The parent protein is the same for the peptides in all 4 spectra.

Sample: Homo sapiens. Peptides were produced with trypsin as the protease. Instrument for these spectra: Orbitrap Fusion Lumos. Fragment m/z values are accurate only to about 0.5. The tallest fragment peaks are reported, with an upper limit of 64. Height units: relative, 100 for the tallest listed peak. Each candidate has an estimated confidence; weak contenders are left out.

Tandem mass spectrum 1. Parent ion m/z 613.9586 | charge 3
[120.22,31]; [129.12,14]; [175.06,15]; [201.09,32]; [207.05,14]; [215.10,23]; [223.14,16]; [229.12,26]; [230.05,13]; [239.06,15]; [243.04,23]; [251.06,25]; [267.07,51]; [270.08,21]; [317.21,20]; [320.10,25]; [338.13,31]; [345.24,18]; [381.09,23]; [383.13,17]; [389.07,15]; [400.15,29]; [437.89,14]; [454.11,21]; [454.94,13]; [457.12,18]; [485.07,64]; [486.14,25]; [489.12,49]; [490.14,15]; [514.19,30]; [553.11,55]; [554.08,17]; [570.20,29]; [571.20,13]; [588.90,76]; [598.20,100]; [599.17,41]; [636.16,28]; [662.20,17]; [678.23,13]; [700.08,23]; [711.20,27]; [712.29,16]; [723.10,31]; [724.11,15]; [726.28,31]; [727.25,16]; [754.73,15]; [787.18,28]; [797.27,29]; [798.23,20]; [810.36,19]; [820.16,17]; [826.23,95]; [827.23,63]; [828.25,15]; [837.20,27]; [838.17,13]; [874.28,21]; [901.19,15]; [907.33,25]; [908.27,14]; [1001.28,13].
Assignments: a2+ at 239.06, b4++ at 243.04, b2+ at 267.07, b3+ at 338.13, y3+ at 381.09, a4+ at 457.12, b4+ at 485.07, b4+ isotope at 486.14, y5+ at 553.11, y5+ isotope at 554.08, a5+ at 570.20, b5+ at 598.20, b5+ isotope at 599.17, y12++ at 678.23, y6+ at 700.08, b6+ at 711.20, b6+ isotope at 712.29, y7+ at 787.18, b7+ at 826.23, b7+ isotope at 827.23, y8+ at 901.19
Rank 1: HEAFLLDLNSFGDSM[Oxidation]K (0.99)

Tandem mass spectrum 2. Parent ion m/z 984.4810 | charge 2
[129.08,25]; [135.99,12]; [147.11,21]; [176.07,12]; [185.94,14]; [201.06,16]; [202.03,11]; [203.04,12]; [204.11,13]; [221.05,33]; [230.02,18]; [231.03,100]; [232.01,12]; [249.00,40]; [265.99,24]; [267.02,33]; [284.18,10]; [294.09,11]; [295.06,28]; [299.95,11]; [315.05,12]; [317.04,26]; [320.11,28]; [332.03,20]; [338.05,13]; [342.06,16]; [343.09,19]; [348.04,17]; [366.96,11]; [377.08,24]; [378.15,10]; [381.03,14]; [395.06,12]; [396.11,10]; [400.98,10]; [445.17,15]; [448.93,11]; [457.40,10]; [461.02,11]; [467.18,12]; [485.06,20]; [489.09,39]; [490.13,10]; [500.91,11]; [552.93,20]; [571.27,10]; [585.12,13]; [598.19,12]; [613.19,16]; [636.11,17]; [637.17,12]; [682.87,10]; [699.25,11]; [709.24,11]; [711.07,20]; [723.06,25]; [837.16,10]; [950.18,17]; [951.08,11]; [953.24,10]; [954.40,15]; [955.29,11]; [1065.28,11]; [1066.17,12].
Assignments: y1-H2O+ at 129.08, y1+ at 147.11, b2-NH3+ at 249.00, b2+ at 265.99, y2+ at 294.09, a3+ at 366.96, b3-H2O+ at 377.08, y3+ at 381.03, b3+ at 395.06, y5+ at 552.93, a5+ at 585.12, b5+ at 613.19, b6-NH3+ at 709.24, b8+ at 954.40
Rank 1: KHEAFLLDLNSFGDSM[Oxidation]K (0.99)

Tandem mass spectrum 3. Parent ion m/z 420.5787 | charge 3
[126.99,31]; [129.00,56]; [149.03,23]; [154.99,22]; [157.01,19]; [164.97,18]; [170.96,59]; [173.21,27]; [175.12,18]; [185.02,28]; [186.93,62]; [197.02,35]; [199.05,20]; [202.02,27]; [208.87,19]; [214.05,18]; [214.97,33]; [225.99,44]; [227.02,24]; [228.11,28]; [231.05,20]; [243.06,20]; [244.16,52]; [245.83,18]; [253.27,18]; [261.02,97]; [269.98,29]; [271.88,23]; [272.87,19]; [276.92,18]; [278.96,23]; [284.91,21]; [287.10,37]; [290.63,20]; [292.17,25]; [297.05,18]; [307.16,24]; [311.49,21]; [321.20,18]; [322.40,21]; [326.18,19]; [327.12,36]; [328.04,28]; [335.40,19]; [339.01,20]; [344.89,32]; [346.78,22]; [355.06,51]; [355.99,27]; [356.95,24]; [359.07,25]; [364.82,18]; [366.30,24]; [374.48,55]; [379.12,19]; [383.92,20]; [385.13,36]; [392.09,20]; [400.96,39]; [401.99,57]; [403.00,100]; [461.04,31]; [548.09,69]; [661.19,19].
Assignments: y1-H2O+ at 129.00, b2-H2O+ at 154.99, y2-H2O+ at 243.06, a3+ at 244.16, y2+ at 261.02, b4+ at 385.13, y4+ at 461.04, y5+ at 548.09, y6+ at 661.19
Rank 1: GDVLTLLSSINK (0.99)

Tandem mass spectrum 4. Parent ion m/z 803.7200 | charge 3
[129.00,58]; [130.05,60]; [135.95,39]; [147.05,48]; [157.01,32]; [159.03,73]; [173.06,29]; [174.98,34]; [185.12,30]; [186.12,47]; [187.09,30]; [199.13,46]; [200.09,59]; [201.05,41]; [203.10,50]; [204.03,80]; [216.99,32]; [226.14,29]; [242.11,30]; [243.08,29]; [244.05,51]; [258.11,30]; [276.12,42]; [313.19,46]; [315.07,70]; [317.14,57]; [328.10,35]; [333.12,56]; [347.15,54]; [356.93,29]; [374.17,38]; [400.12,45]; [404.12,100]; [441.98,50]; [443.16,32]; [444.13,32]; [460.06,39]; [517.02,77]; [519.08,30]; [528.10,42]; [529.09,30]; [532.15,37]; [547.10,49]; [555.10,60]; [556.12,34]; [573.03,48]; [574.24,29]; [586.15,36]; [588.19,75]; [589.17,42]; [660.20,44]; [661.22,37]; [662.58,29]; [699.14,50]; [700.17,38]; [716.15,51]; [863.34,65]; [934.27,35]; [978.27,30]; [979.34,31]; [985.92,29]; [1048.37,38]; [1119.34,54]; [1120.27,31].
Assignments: y1-H2O+ at 129.00, y1+ at 147.05, y2+ at 204.03, b2+ at 216.99, y3+ at 333.12, y4+ at 404.12, b4+ at 460.06, y6+ at 588.19, y7+ at 716.15, y8+ at 863.34, y9+ at 934.27, y10+ at 1048.37, b10+ at 1119.34, b10+ isotope at 1120.27
Rank 1: ESENIKSSDEIENAFQALAEGK (0.99)

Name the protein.
Spectrin alpha chain, erythrocytic 1 (SPTA1, P02549).